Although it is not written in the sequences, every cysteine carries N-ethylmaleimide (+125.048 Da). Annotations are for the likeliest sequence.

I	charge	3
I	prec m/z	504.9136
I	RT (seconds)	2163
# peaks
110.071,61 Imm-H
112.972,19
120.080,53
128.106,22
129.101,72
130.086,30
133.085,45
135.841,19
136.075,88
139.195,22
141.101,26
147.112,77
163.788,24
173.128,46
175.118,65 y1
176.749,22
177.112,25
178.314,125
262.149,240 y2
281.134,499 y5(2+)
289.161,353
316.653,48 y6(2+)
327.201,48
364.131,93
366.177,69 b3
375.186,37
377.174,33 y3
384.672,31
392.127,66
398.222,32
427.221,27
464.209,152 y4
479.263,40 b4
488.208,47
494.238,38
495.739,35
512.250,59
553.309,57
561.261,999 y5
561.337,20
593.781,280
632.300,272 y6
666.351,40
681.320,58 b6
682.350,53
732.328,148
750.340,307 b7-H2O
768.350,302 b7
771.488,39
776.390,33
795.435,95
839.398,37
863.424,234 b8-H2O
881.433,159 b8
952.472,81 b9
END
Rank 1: LDHLDSSIAPSDSR
Confidence: near certain
Mods: none; Formula: C62H101N19O25; Calculated mass: 1511.7216 Da; Explained intensity: 60%; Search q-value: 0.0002; Measured neutral mass: 1511.719 Da

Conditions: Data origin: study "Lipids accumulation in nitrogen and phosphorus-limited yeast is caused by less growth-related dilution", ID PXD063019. Species in the dataset: Yarrowia lipolytica and Rhodotorula toruloides. Recorded for this sample: strain: IFO0880; material: cells; method: label-free data-dependent acquisition, Orbitrap Fusion Lumos. The protease used was trypsin. For these spectra the fragmentation method was HCD.